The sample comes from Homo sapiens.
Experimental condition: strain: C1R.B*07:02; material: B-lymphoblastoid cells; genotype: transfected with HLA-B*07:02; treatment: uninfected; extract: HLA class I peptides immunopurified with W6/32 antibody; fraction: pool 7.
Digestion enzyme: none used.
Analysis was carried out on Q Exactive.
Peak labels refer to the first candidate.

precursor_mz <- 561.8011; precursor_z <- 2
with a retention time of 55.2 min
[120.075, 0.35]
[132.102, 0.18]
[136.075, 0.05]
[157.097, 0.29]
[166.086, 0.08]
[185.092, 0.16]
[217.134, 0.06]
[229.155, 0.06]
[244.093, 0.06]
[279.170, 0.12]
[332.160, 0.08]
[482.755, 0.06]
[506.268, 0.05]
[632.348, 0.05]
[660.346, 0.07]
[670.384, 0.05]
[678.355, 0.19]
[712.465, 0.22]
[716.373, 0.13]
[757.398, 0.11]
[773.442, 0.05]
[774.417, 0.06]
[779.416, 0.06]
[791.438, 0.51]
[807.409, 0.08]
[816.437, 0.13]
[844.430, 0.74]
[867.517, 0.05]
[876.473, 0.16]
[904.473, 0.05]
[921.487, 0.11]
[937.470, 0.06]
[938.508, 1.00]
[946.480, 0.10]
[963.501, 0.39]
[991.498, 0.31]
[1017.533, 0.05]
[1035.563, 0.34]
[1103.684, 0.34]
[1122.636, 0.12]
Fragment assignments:
m/z 132.10: y1 +L
m/z 279.17: y2 +F
m/z 678.36: y5 +RDQ
m/z 791.44: y6 +L
m/z 938.51: y7 +F
m/z 1035.56: y8 +P
m/z 185.09: b2 +SP
m/z 332.16: b3 +F
m/z 716.37: b6 +LRD
m/z 844.43: b7 +Q
m/z 991.50: b8 +F
m/z 660.35: y5-H2O
m/z 774.42: y6-NH3
m/z 921.49: y7-NH3
m/z 157.10: a2
m/z 816.44: a7
m/z 963.50: a8
m/z 244.09: internal-DQ
m/z 757.40: internal-PFLRDQ
Likeliest peptide: SPFLRDQFL (very high, 99%)
Modifications: none | Chemical formula: C53H79N13O14 | Precursor error: +0.6 ppm | Intensity explained: 70% | Bonds covered: 7 of 8 | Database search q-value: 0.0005 | Measured neutral mass: 1121.588 Da | Order not shown by the fragments: R5-D6